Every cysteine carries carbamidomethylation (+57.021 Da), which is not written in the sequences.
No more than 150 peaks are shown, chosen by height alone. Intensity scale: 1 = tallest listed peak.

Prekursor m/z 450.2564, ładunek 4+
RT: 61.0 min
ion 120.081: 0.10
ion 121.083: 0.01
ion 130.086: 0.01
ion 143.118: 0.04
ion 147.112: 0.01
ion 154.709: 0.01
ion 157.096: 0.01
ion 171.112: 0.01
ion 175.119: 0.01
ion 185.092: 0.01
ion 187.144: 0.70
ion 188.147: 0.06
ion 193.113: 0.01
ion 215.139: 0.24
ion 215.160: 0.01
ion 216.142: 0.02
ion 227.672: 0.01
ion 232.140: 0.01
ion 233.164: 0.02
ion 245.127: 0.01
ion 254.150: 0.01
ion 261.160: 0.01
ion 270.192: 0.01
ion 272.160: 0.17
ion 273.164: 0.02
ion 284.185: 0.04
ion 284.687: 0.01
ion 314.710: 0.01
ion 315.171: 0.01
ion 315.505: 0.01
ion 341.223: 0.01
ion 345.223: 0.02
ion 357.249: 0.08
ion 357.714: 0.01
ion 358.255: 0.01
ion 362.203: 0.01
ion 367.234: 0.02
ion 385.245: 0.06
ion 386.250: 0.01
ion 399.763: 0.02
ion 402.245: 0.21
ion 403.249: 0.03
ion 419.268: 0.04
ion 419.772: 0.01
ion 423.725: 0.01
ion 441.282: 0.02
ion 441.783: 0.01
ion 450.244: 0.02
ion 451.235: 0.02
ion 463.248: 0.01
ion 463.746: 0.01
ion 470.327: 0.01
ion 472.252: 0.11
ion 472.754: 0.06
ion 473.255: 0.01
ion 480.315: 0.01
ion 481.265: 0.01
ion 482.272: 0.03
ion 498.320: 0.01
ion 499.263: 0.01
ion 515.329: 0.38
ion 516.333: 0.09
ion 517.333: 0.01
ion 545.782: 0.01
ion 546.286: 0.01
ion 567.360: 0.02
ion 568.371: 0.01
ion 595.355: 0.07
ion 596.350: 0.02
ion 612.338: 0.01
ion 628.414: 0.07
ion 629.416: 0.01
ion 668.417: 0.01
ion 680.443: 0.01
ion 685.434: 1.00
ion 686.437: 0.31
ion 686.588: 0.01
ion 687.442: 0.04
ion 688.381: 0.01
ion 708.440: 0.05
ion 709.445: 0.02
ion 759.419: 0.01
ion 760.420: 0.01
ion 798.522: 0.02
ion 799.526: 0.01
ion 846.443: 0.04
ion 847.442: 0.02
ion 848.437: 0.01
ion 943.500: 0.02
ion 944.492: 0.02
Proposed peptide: IRDPILFPSFIHSQK
Chance of being right: 0.90
Other possibilities: none found
Chemical formula: C85H132N22O21 | Mass error: +1.5 ppm | Share of listed intensity explained: 14% | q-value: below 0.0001 | Protein's organism: Homo sapiens | Peptide ends: one end was not made by the enzyme
Annotation:
472.252 → y8++
120.081 → imm F
595.355 → b5
472.754 → y8++ isotope
708.440 → b6
846.443 → y7
482.272 → b4
943.500 → y8
847.442 → y7 isotope
709.445 → b6 isotope
567.360 → a5
680.443 → a6
473.255 → y8++ 2nd isotope
546.286 → y9++ isotope
545.782 → y9++
759.419 → y6
499.263 → y4
463.248 → y8-H2O++
362.203 → y3
315.171 → y8+++
463.746 → y8-H2O++ isotope
193.113 → b3++
121.083 → imm F isotope
315.505 → y8+++ isotope
423.725 → y7++
270.192 → b2
147.112 → y1
130.086 → y1-NH3

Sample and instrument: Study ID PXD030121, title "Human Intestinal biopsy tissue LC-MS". The analysed material came from Homo sapiens. The peptides result from digestion with trypsin. Acquisition: HCD on Orbitrap Exploris 480.